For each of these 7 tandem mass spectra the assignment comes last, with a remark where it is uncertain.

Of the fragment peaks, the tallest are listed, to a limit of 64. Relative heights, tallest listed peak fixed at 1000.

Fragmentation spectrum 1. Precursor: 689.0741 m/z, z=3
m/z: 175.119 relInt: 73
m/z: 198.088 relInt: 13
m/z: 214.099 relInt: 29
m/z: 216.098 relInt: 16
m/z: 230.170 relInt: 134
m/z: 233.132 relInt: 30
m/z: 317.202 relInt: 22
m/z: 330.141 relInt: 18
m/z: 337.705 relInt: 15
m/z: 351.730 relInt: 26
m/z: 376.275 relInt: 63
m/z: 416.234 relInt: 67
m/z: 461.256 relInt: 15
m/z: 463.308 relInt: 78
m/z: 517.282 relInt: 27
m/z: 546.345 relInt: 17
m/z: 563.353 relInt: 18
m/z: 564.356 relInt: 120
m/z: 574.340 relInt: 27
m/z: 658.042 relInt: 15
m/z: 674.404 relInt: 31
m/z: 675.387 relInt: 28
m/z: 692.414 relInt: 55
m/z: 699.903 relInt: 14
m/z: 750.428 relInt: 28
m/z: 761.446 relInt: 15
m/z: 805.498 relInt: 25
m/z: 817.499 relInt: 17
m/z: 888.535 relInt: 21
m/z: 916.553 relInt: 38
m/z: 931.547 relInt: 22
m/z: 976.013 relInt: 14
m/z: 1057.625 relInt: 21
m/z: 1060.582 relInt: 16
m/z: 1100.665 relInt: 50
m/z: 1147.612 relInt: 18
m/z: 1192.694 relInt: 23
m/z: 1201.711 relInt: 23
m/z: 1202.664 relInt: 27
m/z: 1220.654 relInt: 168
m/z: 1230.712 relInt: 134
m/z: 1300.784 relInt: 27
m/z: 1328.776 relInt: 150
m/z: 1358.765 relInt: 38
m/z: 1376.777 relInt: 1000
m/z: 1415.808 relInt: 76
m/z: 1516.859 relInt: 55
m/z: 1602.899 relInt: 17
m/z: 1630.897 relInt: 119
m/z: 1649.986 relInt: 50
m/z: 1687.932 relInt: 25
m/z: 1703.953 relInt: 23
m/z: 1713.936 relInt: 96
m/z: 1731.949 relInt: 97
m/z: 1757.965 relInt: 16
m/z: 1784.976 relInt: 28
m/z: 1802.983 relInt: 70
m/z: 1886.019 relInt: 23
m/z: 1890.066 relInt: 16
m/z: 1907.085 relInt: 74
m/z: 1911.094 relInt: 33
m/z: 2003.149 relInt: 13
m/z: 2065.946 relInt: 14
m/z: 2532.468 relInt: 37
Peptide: none found

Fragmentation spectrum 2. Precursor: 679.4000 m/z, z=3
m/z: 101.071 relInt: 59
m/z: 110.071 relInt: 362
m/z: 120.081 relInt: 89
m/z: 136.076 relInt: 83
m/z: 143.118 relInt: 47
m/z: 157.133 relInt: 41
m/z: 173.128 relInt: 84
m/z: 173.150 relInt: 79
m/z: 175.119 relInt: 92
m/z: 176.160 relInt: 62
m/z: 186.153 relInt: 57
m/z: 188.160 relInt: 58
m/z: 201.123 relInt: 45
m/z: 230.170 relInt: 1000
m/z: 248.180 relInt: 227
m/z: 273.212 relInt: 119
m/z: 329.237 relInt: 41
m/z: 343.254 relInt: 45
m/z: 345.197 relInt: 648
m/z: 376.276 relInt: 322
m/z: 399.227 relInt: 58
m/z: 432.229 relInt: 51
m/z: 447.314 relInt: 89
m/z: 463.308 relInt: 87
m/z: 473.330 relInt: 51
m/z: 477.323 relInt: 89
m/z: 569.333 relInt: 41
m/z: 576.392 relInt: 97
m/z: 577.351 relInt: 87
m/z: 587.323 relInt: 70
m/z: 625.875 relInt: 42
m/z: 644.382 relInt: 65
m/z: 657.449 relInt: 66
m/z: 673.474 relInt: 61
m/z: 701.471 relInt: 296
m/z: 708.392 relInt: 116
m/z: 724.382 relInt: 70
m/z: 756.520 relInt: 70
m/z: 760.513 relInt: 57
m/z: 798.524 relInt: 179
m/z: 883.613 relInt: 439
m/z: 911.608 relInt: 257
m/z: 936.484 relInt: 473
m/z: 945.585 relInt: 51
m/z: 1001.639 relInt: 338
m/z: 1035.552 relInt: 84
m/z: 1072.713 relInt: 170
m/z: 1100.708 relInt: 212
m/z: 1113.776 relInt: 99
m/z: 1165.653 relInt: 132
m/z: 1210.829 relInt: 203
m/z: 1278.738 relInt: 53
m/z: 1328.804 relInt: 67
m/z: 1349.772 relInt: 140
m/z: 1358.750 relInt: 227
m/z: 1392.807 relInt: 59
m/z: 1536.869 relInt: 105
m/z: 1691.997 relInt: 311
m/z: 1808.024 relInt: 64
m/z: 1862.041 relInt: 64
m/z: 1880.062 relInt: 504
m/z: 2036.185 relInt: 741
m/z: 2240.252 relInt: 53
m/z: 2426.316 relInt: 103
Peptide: [+229.1629]-N[+0.9840]SVIK[+229.1629]VPMMNSK[+229.1629]
Certainty: 0.99
Fragment matches:
- 376.276: y1
- 463.308: y2
- 577.351: y3
- 708.392: y4
- 936.484: y6
- 1035.552: y7
- 1392.807: y8
- 1691.997: y11
- 345.197: b1
- 432.229: b2
- 644.382: b4
- 1001.639: b5
- 1100.708: b6
- 1328.804: b8
- 1072.713: a6
- 2036.185: p
- 657.449: internal-SVIK[+229.1629]
- 230.170: tag ion

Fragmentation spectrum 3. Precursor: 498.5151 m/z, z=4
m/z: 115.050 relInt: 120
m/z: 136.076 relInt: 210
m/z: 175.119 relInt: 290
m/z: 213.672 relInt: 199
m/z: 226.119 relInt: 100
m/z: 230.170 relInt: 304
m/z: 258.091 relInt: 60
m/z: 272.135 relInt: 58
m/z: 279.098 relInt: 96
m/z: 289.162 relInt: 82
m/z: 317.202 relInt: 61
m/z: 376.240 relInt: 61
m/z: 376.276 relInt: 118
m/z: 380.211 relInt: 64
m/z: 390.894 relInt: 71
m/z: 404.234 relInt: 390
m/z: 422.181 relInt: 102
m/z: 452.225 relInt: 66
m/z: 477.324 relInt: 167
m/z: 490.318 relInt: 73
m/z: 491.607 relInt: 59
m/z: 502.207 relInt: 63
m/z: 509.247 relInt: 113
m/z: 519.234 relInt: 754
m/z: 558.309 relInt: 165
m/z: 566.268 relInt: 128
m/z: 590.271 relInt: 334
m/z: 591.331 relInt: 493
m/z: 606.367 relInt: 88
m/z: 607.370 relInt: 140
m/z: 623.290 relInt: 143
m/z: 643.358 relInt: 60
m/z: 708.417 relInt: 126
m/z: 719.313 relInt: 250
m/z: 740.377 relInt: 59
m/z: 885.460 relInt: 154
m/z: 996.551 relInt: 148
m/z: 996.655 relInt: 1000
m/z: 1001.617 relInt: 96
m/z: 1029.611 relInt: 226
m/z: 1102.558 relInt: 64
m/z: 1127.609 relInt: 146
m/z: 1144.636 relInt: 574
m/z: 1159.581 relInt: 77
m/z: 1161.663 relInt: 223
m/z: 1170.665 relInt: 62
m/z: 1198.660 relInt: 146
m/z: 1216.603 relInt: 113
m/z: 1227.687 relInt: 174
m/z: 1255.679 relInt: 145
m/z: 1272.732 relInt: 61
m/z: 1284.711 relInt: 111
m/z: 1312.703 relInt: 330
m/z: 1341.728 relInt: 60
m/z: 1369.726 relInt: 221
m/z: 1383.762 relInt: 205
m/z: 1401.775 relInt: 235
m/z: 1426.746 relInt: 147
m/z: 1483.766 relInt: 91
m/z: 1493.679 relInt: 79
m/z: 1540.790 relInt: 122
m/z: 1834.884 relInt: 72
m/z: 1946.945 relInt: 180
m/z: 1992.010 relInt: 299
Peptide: SSPGNK[+229.1629]DK[+229.1629]EAPC[+57.0215]SR
Certainty: 0.85
Fragment matches:
- 175.119: y1
- 422.181: y3
- 519.234: y4
- 590.271: y5
- 719.313: y6
- 1272.732: b8
- 1401.775: b9
- 491.607: b10+++
- 502.207: y4-NH3
- 1383.762: b9-H2O
- 230.170: tag ion

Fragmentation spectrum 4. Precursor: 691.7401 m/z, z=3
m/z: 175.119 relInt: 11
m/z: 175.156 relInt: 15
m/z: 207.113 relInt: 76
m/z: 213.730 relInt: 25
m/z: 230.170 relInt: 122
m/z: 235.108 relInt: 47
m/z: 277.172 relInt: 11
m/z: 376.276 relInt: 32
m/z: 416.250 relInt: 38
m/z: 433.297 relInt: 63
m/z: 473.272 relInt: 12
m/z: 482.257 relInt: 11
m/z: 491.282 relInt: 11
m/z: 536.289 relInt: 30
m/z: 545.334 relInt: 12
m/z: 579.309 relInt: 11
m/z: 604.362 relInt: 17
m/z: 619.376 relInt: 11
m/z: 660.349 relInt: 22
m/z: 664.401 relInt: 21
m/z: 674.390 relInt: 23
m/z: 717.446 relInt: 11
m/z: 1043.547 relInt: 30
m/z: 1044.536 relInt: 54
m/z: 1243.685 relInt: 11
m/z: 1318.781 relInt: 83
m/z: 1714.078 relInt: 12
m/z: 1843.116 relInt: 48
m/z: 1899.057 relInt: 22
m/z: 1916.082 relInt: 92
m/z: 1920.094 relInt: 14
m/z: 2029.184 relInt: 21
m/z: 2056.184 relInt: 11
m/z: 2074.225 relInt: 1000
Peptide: TEEREQIK[+229.1629]LLNNK[+229.1629]
Certainty: 0.90
Fragment matches:
- 376.276: y1
- 604.362: y3
- 717.446: y4
- 1714.078: y10
- 1843.116: y11
- 1243.685: b8
- 230.170: tag ion

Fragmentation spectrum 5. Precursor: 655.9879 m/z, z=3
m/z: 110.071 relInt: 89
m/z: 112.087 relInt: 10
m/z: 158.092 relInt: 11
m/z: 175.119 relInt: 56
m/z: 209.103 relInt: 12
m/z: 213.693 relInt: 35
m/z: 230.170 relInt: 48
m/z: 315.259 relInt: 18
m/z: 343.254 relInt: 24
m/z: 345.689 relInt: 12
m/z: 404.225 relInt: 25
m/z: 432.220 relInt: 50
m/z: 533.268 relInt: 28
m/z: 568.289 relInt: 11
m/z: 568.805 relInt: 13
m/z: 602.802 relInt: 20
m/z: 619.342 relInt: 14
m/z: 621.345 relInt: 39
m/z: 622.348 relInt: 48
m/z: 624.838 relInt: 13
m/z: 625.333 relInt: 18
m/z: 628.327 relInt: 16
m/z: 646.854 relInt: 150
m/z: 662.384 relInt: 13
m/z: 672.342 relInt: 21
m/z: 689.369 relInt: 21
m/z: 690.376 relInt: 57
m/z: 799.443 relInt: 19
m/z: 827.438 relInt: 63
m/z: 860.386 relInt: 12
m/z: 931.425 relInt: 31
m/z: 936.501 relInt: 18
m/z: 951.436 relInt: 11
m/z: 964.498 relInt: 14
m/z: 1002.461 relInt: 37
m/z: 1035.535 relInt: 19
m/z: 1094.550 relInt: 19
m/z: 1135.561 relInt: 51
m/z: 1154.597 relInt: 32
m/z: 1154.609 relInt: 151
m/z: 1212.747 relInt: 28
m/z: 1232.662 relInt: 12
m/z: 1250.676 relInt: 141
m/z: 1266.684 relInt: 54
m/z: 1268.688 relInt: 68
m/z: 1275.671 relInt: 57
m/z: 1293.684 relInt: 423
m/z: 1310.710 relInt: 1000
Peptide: [+229.1629]-FGQGAHHAAGQAGN[+0.9840]EAGR
Certainty: 0.80
Could also be: [+229.1629]-FGQGAHHAAGQ[+0.9840]AGNEAGR 0.10
Localization is not certain.
Fragment matches (top candidate):
- 175.119: y1
- 432.220: y4
- 860.386: y9
- 931.425: y10
- 1002.461: y11
- 619.342: b4
- 690.376: b5
- 827.438: b6
- 964.498: b7
- 1035.535: b8
- 158.092: y1-NH3
- 662.384: a5
- 799.443: a6
- 936.501: a7
- 110.071: H immonium
- 112.087: R-NH3 immonium
- 230.170: tag ion

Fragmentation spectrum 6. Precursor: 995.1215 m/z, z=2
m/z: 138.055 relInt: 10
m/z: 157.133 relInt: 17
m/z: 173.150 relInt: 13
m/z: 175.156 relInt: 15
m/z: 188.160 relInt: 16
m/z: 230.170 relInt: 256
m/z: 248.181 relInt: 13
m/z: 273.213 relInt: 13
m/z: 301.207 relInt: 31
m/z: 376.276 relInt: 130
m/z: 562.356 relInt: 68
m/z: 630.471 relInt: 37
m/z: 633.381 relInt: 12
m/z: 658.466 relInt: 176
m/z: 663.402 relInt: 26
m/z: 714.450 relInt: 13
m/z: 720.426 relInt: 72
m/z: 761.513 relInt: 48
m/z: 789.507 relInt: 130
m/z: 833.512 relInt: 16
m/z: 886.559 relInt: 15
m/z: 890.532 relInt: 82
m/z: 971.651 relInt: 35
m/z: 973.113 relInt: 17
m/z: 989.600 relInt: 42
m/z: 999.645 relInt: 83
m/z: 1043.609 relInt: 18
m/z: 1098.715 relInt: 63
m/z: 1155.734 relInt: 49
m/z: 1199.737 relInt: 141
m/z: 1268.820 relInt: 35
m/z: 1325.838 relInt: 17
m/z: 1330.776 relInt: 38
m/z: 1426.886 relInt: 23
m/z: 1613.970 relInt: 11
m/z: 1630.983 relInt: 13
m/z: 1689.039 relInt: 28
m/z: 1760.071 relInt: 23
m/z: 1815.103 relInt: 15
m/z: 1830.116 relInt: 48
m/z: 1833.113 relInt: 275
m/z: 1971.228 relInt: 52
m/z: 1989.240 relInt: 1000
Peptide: [+229.1629]-AK[+229.1629]MPIVGLGTWK[+229.1629] picked at isotope +1
Certainty: 0.99
Fragment matches:
- 376.276: y1
- 562.356: y2
- 663.402: y3
- 720.426: y4
- 833.512: y5
- 890.532: y6
- 989.600: y7
- 1199.737: y9
- 1330.776: y10
- 301.207: b1
- 658.466: b2
- 789.507: b3
- 886.559: b4
- 999.645: b5
- 1098.715: b6
- 1155.734: b7
- 1268.820: b8
- 1325.838: b9
- 1426.886: b10
- 273.213: a1
- 630.471: a2
- 761.513: a3
- 971.651: a5
- 230.170: tag ion

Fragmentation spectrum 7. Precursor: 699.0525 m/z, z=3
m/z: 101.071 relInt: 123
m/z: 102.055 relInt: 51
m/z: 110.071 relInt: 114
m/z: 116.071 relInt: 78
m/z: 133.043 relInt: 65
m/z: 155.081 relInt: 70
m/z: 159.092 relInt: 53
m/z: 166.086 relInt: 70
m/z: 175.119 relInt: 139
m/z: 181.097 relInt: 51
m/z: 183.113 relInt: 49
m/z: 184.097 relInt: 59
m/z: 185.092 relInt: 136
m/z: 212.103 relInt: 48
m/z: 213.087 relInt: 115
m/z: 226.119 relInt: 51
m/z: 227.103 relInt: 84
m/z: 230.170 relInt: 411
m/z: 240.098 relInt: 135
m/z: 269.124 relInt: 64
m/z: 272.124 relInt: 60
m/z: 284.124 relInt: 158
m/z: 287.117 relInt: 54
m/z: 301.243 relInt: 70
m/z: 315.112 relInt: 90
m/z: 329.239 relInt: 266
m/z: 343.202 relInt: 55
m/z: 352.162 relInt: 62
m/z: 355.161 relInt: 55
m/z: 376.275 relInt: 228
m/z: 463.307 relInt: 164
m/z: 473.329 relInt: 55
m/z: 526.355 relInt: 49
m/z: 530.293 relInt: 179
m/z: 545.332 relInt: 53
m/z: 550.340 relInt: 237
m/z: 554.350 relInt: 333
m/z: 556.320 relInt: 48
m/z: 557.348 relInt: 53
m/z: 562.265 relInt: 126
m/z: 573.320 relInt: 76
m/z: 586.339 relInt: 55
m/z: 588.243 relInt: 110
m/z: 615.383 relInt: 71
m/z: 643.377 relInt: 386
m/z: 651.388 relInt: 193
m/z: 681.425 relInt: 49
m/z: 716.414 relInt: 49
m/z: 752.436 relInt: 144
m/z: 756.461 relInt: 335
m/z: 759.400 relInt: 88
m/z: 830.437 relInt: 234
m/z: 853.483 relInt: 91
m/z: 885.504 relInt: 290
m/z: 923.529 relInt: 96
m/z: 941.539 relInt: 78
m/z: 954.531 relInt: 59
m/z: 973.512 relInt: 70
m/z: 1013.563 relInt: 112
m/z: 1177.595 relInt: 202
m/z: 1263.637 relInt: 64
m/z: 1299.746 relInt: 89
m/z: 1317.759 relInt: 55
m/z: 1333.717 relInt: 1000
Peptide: [+229.1629]-WNLLQ[+0.9840]QQTTTTSSK[+229.1629]
Certainty: 0.98
Fragment matches:
- 376.275: y1
- 463.307: y2
- 550.340: y3
- 651.388: y4
- 752.436: y5
- 853.483: y6
- 954.531: y7
- 530.293: b2
- 643.377: b3
- 756.461: b4
- 885.504: b5
- 1013.563: b6
- 615.383: a3
- 101.071: Q immonium
- 159.092: W immonium
- 230.170: tag ion

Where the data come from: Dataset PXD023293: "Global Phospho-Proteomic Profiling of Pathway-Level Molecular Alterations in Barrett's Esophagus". The material is from Homo sapiens. Peptides were produced with trypsin as the protease. Data acquired on Q Exactive HF-X. Note that fragments of known charge are reported as if singly charged.